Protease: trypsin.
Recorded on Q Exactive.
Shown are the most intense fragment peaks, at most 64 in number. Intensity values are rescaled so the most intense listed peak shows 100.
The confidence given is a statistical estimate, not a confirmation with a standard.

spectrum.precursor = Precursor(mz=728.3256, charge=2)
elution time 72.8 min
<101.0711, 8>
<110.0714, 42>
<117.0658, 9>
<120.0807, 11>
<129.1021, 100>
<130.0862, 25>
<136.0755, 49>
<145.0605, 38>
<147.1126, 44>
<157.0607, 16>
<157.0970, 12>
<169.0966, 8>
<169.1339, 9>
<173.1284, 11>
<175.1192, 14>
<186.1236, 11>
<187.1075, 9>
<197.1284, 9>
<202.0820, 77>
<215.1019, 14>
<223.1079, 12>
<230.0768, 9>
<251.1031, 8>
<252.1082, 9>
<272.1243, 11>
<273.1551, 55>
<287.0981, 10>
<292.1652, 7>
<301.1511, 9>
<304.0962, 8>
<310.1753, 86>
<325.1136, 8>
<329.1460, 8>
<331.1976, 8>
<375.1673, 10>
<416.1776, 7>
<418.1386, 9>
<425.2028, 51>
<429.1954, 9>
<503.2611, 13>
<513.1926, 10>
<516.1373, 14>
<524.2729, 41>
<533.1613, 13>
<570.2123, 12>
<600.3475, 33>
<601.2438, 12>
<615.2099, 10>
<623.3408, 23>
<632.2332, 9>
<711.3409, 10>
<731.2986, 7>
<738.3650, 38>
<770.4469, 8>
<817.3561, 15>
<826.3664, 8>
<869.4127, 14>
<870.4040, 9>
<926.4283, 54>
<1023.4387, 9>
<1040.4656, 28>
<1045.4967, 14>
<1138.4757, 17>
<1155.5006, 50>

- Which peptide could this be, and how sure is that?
  SGGVDNGMDVVDYK - near certain, 99%

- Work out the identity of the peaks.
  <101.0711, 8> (?)
<110.0714, 42> (?)
<117.0658, 9> (a(2))
<120.0807, 11> (?)
<129.1021, 100> (y(1)-H2O)
<130.0862, 25> (y(1)-NH3)
<136.0755, 49> (immonium Y)
<145.0605, 38> (b(2))
<147.1126, 44> (y(1))
<157.0607, 16> (?)
<157.0970, 12> (internal GV)
<169.0966, 8> (?)
<169.1339, 9> (?)
<173.1284, 11> (?)
<175.1192, 14> (?)
<186.1236, 11> (?)
<187.1075, 9> (internal VD-CO)
<197.1284, 9> (?)
<202.0820, 77> (b(3))
<215.1019, 14> (internal VD)
<223.1079, 12> (?)
<230.0768, 9> (internal DN)
<251.1031, 8> (?)
<252.1082, 9> (?)
<272.1243, 11> (internal GVD)
<273.1551, 55> (a(4))
<287.0981, 10> (internal DNG)
<292.1652, 7> (y(2)-H2O)
<301.1511, 9> (b(4))
<304.0962, 8> (internal GMD)
<310.1753, 86> (y(2))
<325.1136, 8> (?)
<329.1460, 8> (internal VDN)
<331.1976, 8> (?)
<375.1673, 10> (?)
<416.1776, 7> (b(5))
<418.1386, 9> (internal DNGM)
<425.2028, 51> (y(3))
<429.1954, 9> (internal DVVD)
<503.2611, 13> (?)
<513.1926, 10> (b(6)-NH3)
<516.1373, 14> (?)
<524.2729, 41> (y(4))
<533.1613, 13> (?)
<570.2123, 12> (b(7)-NH3)
<600.3475, 33> (?)
<601.2438, 12> (?)
<615.2099, 10> (?)
<623.3408, 23> (y(5))
<632.2332, 9> (?)
<711.3409, 10> (?)
<731.2986, 7> (?)
<738.3650, 38> (y(6))
<770.4469, 8> (?)
<817.3561, 15> (?)
<826.3664, 8> (?)
<869.4127, 14> (y(7))
<870.4040, 9> (?)
<926.4283, 54> (y(8))
<1023.4387, 9> (y(9)-NH3)
<1040.4656, 28> (y(9))
<1045.4967, 14> (?)
<1138.4757, 17> (y(10)-NH3)
<1155.5006, 50> (y(10))

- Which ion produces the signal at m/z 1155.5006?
  m/z: 1155.5006 | Ion: y(10) | Description: the last 10 residues (DNGMDVVDYK), charge 1+

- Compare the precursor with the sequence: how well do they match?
  Calc. m/z 728.3247, error +1.3 ppm.